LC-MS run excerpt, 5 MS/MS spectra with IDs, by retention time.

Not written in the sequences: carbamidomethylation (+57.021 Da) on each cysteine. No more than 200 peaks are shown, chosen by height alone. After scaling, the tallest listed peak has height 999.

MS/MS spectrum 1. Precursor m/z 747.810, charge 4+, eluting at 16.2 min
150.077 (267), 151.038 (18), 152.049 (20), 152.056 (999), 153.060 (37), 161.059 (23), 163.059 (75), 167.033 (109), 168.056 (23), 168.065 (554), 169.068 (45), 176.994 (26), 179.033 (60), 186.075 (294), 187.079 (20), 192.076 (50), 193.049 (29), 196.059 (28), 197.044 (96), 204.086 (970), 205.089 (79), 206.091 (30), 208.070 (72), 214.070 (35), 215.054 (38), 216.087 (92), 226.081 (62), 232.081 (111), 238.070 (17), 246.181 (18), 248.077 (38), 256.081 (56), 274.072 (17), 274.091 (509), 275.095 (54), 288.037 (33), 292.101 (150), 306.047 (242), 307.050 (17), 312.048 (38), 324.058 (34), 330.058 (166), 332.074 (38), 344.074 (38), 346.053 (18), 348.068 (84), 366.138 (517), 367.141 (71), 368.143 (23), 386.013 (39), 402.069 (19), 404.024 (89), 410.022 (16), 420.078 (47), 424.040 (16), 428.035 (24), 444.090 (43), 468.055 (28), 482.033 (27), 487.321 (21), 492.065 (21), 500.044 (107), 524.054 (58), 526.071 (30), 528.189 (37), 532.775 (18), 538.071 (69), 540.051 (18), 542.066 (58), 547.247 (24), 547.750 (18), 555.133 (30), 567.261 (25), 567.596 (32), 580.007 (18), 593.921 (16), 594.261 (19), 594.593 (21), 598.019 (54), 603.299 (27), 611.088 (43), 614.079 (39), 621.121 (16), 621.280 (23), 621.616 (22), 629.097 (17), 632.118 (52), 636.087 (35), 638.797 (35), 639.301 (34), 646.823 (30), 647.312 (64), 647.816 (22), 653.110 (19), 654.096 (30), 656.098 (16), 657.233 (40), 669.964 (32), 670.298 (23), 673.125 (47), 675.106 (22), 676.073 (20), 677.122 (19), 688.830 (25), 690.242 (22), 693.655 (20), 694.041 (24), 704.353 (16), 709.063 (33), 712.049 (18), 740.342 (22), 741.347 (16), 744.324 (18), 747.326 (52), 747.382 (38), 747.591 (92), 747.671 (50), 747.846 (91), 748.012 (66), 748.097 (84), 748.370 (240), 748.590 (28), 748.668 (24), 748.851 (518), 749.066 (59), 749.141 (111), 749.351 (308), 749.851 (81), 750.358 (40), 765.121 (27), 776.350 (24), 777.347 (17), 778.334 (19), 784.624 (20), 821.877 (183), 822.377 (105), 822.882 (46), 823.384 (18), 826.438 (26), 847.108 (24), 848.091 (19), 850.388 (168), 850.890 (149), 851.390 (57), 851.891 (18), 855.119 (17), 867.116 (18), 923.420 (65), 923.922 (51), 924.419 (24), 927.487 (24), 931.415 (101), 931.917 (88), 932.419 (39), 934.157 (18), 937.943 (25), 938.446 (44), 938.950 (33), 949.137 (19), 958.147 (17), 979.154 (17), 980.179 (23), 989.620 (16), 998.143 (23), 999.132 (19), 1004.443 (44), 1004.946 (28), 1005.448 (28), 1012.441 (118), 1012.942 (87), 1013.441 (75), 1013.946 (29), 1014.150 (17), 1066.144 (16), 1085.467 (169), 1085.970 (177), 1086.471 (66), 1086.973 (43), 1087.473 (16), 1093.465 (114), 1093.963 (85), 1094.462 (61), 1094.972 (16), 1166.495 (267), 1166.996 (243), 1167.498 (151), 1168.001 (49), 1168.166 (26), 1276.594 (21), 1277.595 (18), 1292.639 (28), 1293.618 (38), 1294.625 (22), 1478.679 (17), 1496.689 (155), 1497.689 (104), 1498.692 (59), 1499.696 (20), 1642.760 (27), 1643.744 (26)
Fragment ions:
* 487.321 = y4
* 826.438 = y7 +HSD
* 927.487 = y8 +T
* 226.081 = b4-NH3 2+
* 168.065 = ox HexNAc-2H2O
* 186.075 = ox HexNAc-H2O
* 204.086 = ox HexNAc
* 274.091 = ox NeuAc-H2O
* 292.101 = ox NeuAc
* 366.138 = ox HexHexNAc
* 528.189 = ox Hex2HexNAc
* 547.247 = Y5 4+
* 567.261 = Y2 3+
* 621.280 = Y3 3+
* 647.312 = Y0 2+
* 657.233 = ox HexHexNAcNeuAc
* 821.877 = Y1+Fuc 2+
* 850.388 = Y2 2+
* 923.420 = Y2+Fuc 2+
* 931.415 = Y3 2+
* 1012.441 = Y4 2+
* 1093.465 = Y5 2+
* 1293.618 = Y0
* 1496.689 = Y1
* 1642.760 = Y1+Fuc
* 169.068 = ox HexNAc-2H2O isotope
* 187.079 = ox HexNAc-H2O isotope
* 205.089 = ox HexNAc isotope
* 206.091 = ox HexNAc 2nd isotope
* 275.095 = ox NeuAc-H2O isotope
* 367.141 = ox HexHexNAc isotope
* 368.143 = ox HexHexNAc 2nd isotope
* 567.596 = Y2 3+ isotope
* 621.616 = Y3 3+ isotope
* 647.816 = Y0 2+ isotope
* 822.377 = Y1+Fuc 2+ isotope
* 822.882 = Y1+Fuc 2+ 2nd isotope
* 823.384 = Y1+Fuc 2+ 3rd isotope
* 850.890 = Y2 2+ isotope
* 851.390 = Y2 2+ 2nd isotope
* 851.891 = Y2 2+ 3rd isotope
* 923.922 = Y2+Fuc 2+ isotope
* 924.419 = Y2+Fuc 2+ 2nd isotope
* 931.917 = Y3 2+ isotope
* 932.419 = Y3 2+ 2nd isotope
* 1012.942 = Y4 2+ isotope
* 1013.441 = Y4 2+ 2nd isotope
* 1013.946 = Y4 2+ 3rd isotope
* 1093.963 = Y5 2+ isotope
* 1094.462 = Y5 2+ 2nd isotope
* 1094.972 = Y5 2+ 3rd isotope
* 1294.625 = Y0 isotope
* 1497.689 = Y1 isotope
* 1498.692 = Y1 2nd isotope
* 1499.696 = Y1 3rd isotope
Hits:
#1 DN[+1694.6027]HTHSDIQVK, 90%
Elemental formula: C118H190N22O67 | Intensity explained: 41% | Bonds covered: 3 of 10

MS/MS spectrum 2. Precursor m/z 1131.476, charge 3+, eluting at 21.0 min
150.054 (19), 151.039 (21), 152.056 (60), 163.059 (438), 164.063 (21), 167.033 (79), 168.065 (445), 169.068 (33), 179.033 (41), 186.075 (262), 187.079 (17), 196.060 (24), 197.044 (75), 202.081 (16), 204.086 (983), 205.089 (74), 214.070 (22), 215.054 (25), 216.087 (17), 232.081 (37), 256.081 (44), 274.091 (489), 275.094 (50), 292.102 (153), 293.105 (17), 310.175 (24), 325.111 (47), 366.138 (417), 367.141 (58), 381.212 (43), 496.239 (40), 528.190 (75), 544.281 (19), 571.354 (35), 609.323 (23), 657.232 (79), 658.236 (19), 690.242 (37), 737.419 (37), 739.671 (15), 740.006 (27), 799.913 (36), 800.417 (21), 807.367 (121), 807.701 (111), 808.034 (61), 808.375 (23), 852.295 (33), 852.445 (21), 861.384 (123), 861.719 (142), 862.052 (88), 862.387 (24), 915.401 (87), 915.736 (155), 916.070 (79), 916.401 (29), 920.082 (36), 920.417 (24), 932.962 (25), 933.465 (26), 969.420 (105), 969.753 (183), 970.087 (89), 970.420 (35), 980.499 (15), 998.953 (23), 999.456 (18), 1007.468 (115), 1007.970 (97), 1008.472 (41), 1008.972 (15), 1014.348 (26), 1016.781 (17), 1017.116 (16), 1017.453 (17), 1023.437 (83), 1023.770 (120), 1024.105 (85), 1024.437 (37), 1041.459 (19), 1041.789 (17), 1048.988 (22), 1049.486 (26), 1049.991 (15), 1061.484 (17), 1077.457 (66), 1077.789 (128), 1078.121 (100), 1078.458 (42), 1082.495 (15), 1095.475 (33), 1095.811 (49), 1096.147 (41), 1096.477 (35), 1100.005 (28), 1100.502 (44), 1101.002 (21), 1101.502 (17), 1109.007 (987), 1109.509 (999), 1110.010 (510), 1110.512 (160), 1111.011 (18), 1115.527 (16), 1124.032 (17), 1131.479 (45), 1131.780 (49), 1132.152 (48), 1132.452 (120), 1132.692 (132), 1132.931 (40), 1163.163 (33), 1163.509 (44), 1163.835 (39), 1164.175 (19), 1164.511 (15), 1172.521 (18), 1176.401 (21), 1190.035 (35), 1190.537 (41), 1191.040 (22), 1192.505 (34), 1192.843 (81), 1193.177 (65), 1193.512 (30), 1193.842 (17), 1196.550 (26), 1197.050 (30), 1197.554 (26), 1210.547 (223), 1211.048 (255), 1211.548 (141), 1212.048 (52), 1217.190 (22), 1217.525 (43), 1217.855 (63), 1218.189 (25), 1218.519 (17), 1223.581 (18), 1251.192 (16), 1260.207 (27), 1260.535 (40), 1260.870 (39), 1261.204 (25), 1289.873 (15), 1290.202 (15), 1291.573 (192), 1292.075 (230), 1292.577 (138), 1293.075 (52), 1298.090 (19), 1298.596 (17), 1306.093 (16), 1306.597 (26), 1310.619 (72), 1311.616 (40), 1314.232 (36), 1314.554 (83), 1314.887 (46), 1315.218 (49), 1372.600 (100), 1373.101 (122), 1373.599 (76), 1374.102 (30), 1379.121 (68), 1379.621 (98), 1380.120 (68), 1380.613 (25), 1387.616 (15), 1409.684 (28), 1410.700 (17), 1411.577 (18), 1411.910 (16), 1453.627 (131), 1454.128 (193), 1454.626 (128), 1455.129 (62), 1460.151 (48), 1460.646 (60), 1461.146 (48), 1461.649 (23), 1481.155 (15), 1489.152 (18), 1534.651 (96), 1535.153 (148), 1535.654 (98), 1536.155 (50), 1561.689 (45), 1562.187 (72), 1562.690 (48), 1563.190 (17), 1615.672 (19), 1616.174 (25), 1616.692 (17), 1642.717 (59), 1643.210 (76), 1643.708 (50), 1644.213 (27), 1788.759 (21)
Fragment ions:
* 310.175 = y2 +YK
* 381.212 = y3 +A
* 496.239 = y4 +D
* 609.323 = y5 +I
* 737.419 = y6 +K
* 852.445 = y7 +D
* 980.499 = y8 +Q
* 1223.581 = y10 +NE
* 1310.619 = y11 +S
* 1409.684 = y12 +V
* 1387.616 = b13-H2O
* 168.065 = ox HexNAc-2H2O
* 186.075 = ox HexNAc-H2O
* 204.086 = ox HexNAc
* 366.138 = ox HexHexNAc
* 528.190 = ox Hex2HexNAc
* 739.671 = Y1 3+
* 807.367 = Y2 3+
* 861.384 = Y3 3+
* 915.401 = Y4 3+
* 969.420 = Y5 3+
* 1007.468 = Y0 2+
* 1109.007 = Y1 2+
* 1210.547 = Y2 2+
* 1291.573 = Y3 2+
* 1372.600 = Y4 2+
* 1453.627 = Y5 2+
* 1131.479 = precursor 3+
* 202.081 = int SN
* 169.068 = ox HexNAc-2H2O isotope
* 187.079 = ox HexNAc-H2O isotope
* 205.089 = ox HexNAc isotope
* 367.141 = ox HexHexNAc isotope
* 740.006 = Y1 3+ isotope
* 807.701 = Y2 3+ isotope
* 808.034 = Y2 3+ 2nd isotope
* 808.375 = Y2 3+ 3rd isotope
* 861.719 = Y3 3+ isotope
* 862.052 = Y3 3+ 2nd isotope
* 862.387 = Y3 3+ 3rd isotope
* 915.736 = Y4 3+ isotope
* 916.070 = Y4 3+ 2nd isotope
* 916.401 = Y4 3+ 3rd isotope
* 969.753 = Y5 3+ isotope
* 970.087 = Y5 3+ 2nd isotope
* 970.420 = Y5 3+ 3rd isotope
* 1007.970 = Y0 2+ isotope
* 1008.472 = Y0 2+ 2nd isotope
* 1008.972 = Y0 2+ 3rd isotope
* 1109.509 = Y1 2+ isotope
* 1110.010 = Y1 2+ 2nd isotope
* 1110.512 = Y1 2+ 3rd isotope
* 1211.048 = Y2 2+ isotope
* 1211.548 = Y2 2+ 2nd isotope
* 1212.048 = Y2 2+ 3rd isotope
* 1292.075 = Y3 2+ isotope
* 1292.577 = Y3 2+ 2nd isotope
* 1293.075 = Y3 2+ 3rd isotope
* 1311.616 = y11 isotope
* 1373.101 = Y4 2+ isotope
* 1373.599 = Y4 2+ 2nd isotope
* 1374.102 = Y4 2+ 3rd isotope
* 1410.700 = y12 isotope
* 1454.128 = Y5 2+ isotope
* 1454.626 = Y5 2+ 2nd isotope
* 1455.129 = Y5 2+ 3rd isotope
Hits:
#1 TSNSSQVSNEQDKIDAYK carrying about 1378 Da of N-glycan of unsettled composition, 90%

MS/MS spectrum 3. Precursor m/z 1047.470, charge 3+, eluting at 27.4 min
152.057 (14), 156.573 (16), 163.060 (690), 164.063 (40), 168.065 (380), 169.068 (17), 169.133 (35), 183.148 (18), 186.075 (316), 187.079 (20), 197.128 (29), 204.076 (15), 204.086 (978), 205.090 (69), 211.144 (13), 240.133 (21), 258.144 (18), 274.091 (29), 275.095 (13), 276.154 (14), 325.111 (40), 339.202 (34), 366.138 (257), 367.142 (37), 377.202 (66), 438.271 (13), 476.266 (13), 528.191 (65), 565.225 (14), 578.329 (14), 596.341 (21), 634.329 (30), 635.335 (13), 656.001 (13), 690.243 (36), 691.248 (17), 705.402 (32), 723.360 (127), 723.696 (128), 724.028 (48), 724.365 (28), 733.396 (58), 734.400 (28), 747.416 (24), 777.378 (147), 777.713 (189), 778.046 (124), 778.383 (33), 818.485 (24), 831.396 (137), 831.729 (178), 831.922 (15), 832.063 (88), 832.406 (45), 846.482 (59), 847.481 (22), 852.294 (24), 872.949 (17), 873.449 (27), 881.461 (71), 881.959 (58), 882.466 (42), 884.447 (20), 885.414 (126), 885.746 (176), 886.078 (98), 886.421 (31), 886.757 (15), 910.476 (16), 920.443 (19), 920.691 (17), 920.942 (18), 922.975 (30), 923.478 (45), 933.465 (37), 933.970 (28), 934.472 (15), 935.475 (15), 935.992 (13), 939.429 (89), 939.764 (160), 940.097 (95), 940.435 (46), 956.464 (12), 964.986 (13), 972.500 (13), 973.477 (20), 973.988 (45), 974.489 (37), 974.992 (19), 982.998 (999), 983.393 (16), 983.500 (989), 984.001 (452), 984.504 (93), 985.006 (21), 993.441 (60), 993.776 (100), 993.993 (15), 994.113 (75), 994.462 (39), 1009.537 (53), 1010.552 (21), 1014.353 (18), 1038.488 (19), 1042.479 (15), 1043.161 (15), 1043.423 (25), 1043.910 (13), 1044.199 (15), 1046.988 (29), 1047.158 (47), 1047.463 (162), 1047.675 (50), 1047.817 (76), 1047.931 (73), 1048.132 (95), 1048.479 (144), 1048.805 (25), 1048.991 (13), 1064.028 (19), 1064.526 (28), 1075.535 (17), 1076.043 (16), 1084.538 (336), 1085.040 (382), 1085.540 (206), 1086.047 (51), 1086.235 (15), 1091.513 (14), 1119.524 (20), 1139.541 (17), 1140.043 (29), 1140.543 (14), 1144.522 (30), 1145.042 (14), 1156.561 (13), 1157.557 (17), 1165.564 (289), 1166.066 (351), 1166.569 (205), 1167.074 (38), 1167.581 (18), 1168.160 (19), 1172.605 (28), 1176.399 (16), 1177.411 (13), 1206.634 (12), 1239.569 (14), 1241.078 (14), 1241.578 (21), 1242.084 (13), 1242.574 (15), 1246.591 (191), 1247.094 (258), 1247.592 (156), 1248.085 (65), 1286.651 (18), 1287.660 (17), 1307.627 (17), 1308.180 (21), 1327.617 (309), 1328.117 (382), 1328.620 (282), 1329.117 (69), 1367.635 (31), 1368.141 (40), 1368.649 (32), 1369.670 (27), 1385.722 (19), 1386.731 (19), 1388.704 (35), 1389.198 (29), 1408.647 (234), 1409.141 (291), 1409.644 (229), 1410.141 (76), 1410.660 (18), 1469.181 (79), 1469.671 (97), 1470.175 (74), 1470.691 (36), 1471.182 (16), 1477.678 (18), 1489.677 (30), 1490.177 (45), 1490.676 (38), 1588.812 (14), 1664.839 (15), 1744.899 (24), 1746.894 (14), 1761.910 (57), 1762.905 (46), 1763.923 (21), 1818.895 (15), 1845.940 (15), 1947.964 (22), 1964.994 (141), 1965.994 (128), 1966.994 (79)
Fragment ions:
* 276.154 = y2 +EK
* 377.202 = y3 +T
* 831.922 = y14 2+
* 197.128 = b2 +VP
* 596.341 = b6
* 733.396 = b7 +H
* 846.482 = b8 +L
* 1009.537 = b9 +Y
* 1172.605 = b10 +Y
* 1286.651 = b11 +N
* 1385.722 = b12 +V
* 258.144 = y2-H2O
* 1307.627 = y11-NH3
* 578.329 = b6-H2O
* 169.133 = a2
* 705.402 = a7
* 818.485 = a8
* 168.065 = ox HexNAc-2H2O
* 186.075 = ox HexNAc-H2O
* 204.086 = ox HexNAc
* 366.138 = ox HexHexNAc
* 528.191 = ox Hex2HexNAc
* 723.360 = Y2 3+
* 777.378 = Y3 3+
* 831.396 = Y4 3+
* 881.461 = Y0 2+
* 885.414 = Y5 3+
* 982.998 = Y1 2+
* 1084.538 = Y2 2+
* 1165.564 = Y3 2+
* 1246.591 = Y4 2+
* 1327.617 = Y5 2+
* 1761.910 = Y0
* 1964.994 = Y1
* 1047.463 = precursor 3+
* 183.148 = int PL-CO
* 211.144 = int PL
* 339.202 = int PLQ
* 634.329 = int PLQSAH
* 169.068 = ox HexNAc-2H2O isotope
* 187.079 = ox HexNAc-H2O isotope
* 205.090 = ox HexNAc isotope
* 367.142 = ox HexHexNAc isotope
* 635.335 = int PLQSAH isotope
* 723.696 = Y2 3+ isotope
* 724.028 = Y2 3+ 2nd isotope
* 724.365 = Y2 3+ 3rd isotope
* 734.400 = b7 isotope
* 777.713 = Y3 3+ isotope
* 778.046 = Y3 3+ 2nd isotope
* 778.383 = Y3 3+ 3rd isotope
* 831.729 = Y4 3+ isotope
* 832.063 = Y4 3+ 2nd isotope
* 847.481 = b8 isotope
* 881.959 = Y0 2+ isotope
* 882.466 = Y0 2+ 2nd isotope
* 885.746 = Y5 3+ isotope
* 886.078 = Y5 3+ 2nd isotope
* 983.500 = Y1 2+ isotope
* 984.001 = Y1 2+ 2nd isotope
* 984.504 = Y1 2+ 3rd isotope
* 1085.040 = Y2 2+ isotope
* 1085.540 = Y2 2+ 2nd isotope
* 1086.047 = Y2 2+ 3rd isotope
* 1166.066 = Y3 2+ isotope
* 1166.569 = Y3 2+ 2nd isotope
* 1167.074 = Y3 2+ 3rd isotope
* 1247.094 = Y4 2+ isotope
* 1247.592 = Y4 2+ 2nd isotope
* 1248.085 = Y4 2+ 3rd isotope
* 1287.660 = b11 isotope
* 1328.117 = Y5 2+ isotope
* 1328.620 = Y5 2+ 2nd isotope
* 1329.117 = Y5 2+ 3rd isotope
* 1386.731 = b12 isotope
* 1762.905 = Y0 isotope
* 1763.923 = Y0 2nd isotope
* 1965.994 = Y1 isotope
* 1966.994 = Y1 2nd isotope
Hits:
#1 VPLQSAHLYYN[+1378.4757]VTEK, 90%
Elemental formula: C133H210N22O64 | Intensity explained: 69% | Bonds covered: 10 of 14

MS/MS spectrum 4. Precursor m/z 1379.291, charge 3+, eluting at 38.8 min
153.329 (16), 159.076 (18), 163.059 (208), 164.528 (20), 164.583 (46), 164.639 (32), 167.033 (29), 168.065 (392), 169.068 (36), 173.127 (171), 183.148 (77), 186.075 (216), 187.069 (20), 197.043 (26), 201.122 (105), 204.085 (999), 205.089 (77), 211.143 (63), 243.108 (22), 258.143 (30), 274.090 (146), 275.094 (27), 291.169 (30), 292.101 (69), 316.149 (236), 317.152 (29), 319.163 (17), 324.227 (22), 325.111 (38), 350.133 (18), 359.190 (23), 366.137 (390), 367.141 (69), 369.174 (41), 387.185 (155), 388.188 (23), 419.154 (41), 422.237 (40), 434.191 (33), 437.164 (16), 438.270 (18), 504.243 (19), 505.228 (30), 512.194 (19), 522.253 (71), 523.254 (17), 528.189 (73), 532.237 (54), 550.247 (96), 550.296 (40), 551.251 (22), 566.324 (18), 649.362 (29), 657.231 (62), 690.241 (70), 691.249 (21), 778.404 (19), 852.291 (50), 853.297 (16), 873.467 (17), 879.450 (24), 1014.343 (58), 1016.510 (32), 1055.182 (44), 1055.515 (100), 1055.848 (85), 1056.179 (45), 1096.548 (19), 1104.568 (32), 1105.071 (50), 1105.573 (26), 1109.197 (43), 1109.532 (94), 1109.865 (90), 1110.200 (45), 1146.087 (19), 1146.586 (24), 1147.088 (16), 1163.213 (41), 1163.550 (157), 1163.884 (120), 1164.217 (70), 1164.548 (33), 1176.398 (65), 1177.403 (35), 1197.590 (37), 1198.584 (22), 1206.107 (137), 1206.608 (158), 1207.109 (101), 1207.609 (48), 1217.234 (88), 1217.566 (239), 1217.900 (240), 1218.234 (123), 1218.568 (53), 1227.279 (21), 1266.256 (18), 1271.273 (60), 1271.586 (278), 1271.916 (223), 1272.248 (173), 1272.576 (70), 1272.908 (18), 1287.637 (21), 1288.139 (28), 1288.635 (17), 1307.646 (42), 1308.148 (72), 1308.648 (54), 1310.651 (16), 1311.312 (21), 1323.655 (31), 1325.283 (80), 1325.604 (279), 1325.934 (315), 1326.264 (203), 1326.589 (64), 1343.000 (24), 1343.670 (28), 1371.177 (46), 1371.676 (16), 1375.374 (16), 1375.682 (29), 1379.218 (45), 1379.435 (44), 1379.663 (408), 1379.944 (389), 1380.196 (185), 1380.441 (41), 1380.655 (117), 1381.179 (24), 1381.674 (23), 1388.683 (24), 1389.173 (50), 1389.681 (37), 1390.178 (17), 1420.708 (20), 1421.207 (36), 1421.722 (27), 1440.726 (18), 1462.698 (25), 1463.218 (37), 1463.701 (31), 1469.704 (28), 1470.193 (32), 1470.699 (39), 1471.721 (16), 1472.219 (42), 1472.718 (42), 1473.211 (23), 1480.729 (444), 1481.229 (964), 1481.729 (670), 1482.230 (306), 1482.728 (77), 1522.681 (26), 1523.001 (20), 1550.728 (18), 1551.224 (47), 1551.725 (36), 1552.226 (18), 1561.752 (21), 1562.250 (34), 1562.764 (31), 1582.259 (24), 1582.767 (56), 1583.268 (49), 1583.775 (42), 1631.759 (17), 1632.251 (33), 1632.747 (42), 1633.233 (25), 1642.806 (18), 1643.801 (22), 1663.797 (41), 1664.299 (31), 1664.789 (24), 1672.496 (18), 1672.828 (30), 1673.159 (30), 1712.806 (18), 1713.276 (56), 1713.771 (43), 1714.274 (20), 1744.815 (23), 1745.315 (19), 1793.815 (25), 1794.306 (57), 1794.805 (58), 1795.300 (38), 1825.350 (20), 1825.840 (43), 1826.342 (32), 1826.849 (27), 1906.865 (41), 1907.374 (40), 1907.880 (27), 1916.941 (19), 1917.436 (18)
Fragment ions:
* 422.237 = y3 +FQK
* 550.296 = y4 +Q
* 649.362 = y5 +V
* 778.404 = y6 +E
* 879.450 = y7 +T
* 1016.510 = y8 +H
* 1642.806 = y14
* 201.122 = b2 +SL
* 316.149 = b3 +D
* 387.185 = b4 +A
* 550.247 = b5 +Y
* 258.143 = y2-NH3
* 369.174 = b4-H2O
* 532.237 = b5-H2O
* 173.127 = a2
* 359.190 = a4
* 522.253 = a5
* 168.065 = ox HexNAc-2H2O
* 186.075 = ox HexNAc-H2O
* 204.085 = ox HexNAc
* 366.137 = ox HexHexNAc
* 528.189 = ox Hex2HexNAc
* 1055.182 = Y2 3+
* 1109.197 = Y3 3+
* 1163.213 = Y4 3+
* 1217.234 = Y5 3+
* 1480.729 = Y1 2+
* 1582.259 = Y2 2+
* 1825.350 = Y5 2+
* 159.076 = int DA-CO
* 183.148 = int PI-CO
* 187.069 = int DA
* 211.143 = int PI
* 243.108 = int NQ
* 324.227 = int PIL
* 350.133 = int DAY
* 438.270 = int PILN
* 504.243 = int EVQF
* 566.324 = int PILNQ
* 169.068 = ox HexNAc-2H2O isotope
* 205.089 = ox HexNAc isotope
* 317.152 = b3 isotope
* 367.141 = ox HexHexNAc isotope
* 388.188 = b4 isotope
* 523.254 = a5 isotope
* 551.251 = b5 isotope
* 1055.515 = Y2 3+ isotope
* 1055.848 = Y2 3+ 2nd isotope
* 1056.179 = Y2 3+ 3rd isotope
* 1109.532 = Y3 3+ isotope
* 1109.865 = Y3 3+ 2nd isotope
* 1110.200 = Y3 3+ 3rd isotope
* 1163.550 = Y4 3+ isotope
* 1163.884 = Y4 3+ 2nd isotope
* 1164.217 = Y4 3+ 3rd isotope
* 1217.566 = Y5 3+ isotope
* 1217.900 = Y5 3+ 2nd isotope
* 1218.234 = Y5 3+ 3rd isotope
* 1481.229 = Y1 2+ isotope
* 1481.729 = Y1 2+ 2nd isotope
* 1482.230 = Y1 2+ 3rd isotope
* 1582.767 = Y2 2+ isotope
* 1583.268 = Y2 2+ 2nd isotope
* 1583.775 = Y2 2+ 3rd isotope
* 1643.801 = y14 isotope
* 1825.840 = Y5 2+ isotope
* 1826.342 = Y5 2+ 2nd isotope
* 1826.849 = Y5 2+ 3rd isotope
Hits:
#1 SLDAYPILNQAQALENHTEVQFQK plus an N-glycan near 1378 Da; its composition is open, 90%

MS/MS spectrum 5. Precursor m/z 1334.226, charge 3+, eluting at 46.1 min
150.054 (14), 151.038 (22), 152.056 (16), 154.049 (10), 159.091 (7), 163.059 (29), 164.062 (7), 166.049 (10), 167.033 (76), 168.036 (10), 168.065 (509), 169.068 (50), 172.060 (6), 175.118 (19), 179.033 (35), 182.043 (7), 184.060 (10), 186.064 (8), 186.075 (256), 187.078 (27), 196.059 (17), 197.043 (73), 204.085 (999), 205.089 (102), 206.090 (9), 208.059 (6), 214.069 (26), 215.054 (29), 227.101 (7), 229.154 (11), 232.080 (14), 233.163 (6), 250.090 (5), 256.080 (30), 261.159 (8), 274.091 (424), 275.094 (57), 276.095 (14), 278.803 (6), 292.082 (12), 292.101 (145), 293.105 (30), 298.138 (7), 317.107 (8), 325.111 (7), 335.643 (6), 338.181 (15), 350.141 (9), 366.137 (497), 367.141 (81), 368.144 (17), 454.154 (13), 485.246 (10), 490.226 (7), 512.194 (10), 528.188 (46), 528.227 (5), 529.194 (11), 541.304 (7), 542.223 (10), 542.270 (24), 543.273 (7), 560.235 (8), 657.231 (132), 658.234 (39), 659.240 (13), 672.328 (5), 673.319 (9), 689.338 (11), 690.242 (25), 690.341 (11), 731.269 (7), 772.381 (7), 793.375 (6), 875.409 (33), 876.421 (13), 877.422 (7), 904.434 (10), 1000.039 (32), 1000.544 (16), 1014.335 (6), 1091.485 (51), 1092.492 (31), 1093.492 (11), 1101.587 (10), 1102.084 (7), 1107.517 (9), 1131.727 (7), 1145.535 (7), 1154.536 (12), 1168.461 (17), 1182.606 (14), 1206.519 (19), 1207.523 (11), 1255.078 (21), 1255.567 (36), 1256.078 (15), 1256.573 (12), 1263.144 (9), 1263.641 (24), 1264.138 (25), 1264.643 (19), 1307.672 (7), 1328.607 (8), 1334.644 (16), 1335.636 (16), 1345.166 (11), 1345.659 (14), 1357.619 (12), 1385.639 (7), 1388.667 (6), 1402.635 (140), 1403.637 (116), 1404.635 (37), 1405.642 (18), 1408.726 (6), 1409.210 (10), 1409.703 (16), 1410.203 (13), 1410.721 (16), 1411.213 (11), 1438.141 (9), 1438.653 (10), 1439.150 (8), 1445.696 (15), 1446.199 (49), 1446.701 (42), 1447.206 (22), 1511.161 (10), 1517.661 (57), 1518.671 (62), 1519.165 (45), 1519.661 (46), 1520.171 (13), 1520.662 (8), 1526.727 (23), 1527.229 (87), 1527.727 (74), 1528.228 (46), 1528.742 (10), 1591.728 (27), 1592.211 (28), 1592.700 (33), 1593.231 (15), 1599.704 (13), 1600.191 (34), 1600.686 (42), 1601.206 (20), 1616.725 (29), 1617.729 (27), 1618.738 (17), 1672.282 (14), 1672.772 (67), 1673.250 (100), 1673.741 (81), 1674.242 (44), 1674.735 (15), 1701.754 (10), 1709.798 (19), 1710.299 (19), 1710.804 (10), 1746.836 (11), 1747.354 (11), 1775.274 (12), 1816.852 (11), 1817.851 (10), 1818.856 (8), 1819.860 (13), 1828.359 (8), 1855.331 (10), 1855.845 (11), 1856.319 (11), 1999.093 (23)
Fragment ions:
* 175.118 = y1 +R
* 338.181 = y2 +Y
* 485.246 = y3 +F
* 542.270 = y4 +G
* 689.338 = y5 +F
* 875.409 = y6 +W
* 1091.485 = y8 +SE
* 1206.519 = y9 +D
* 1402.635 = y11 +PV
* 1517.661 = y12 +D
* 1616.725 = y13 +V
* 1816.852 = y15 +SI
* 690.341 = b6
* 904.434 = b8 +VD
* 1599.704 = b14-H2O
* 168.065 = ox HexNAc-2H2O
* 186.075 = ox HexNAc-H2O
* 204.085 = ox HexNAc
* 274.091 = ox NeuAc-H2O
* 292.101 = ox NeuAc
* 366.137 = ox HexHexNAc
* 528.188 = ox Hex2HexNAc
* 657.231 = ox HexHexNAcNeuAc
* 1255.078 = Y1 2+
* 1518.671 = Y4 2+
* 317.107 = int NDS
* 528.227 = int PVDSE
* 169.068 = ox HexNAc-2H2O isotope
* 187.078 = ox HexNAc-H2O isotope
* 205.089 = ox HexNAc isotope
* 206.090 = ox HexNAc 2nd isotope
* 275.094 = ox NeuAc-H2O isotope
* 276.095 = ox NeuAc-H2O 2nd isotope
* 293.105 = ox NeuAc isotope
* 367.141 = ox HexHexNAc isotope
* 368.144 = ox HexHexNAc 2nd isotope
* 529.194 = ox Hex2HexNAc isotope
* 543.273 = y4 isotope
* 658.234 = ox HexHexNAcNeuAc isotope
* 659.240 = ox HexHexNAcNeuAc 2nd isotope
* 1092.492 = y8 isotope
* 1093.492 = y8 2nd isotope
* 1207.523 = y9 isotope
* 1403.637 = y11 isotope
* 1404.635 = y11 2nd isotope
* 1405.642 = y11 3rd isotope
* 1519.165 = Y4 2+ isotope
* 1519.661 = Y4 2+ 2nd isotope
* 1520.171 = Y4 2+ 3rd isotope
* 1617.729 = y13 isotope
* 1618.738 = y13 2nd isotope
* 1817.851 = y15 isotope
* 1818.856 = y15 2nd isotope
* 1819.860 = y15 3rd isotope
Hits:
#1 FLNDSIVDPVDSEWFGFYR, glycosylated (about 1695 Da of glycan, composition uncertain), 90%

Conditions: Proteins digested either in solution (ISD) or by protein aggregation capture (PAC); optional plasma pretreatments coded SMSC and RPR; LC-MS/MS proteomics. Peptides were generated by digestion with trypsin. Dissociation method: HCD.